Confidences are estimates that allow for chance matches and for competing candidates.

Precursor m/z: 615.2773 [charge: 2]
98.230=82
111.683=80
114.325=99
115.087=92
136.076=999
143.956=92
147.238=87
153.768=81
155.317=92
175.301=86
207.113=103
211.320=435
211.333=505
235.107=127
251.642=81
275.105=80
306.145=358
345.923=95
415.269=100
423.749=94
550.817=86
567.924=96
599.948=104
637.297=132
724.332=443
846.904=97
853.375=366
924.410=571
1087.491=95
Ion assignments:
y5 637.297
y6 724.332
y7 853.375
y9 1087.491
b3 306.145
b9 924.410
a2 115.087
internal-AY-CO 207.113
internal-AY 235.107
imm Y 136.076
Peptide: AAYAESTETMR
Confidence: high, 99%
PTMs: none
Molecular formula: C50H80N14O20S
Theoretical neutral mass: 1228.5394 Da
Backbone bonds with an ion: 6 of 10
From protein: Nucleoid-associated protein slr1847 (slr1847, P73057)
Location: 89-99
Species: Synechocystis sp.
Order not shown by the fragments: T7-T9, M10-R11

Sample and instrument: The biological source of the sample is Synechocystis sp. PCC 6803 substr. GT-I. The sample: strain: PCC 6803 substrain GT-I; material: cells; medium: BG-11; setting: turbidostat photobioreactor, artificial day-night light regime, 7% CO2. The proteins had been digested by trypsin. Spectra were acquired by HCD fragmentation; the instrument was Q Exactive HF.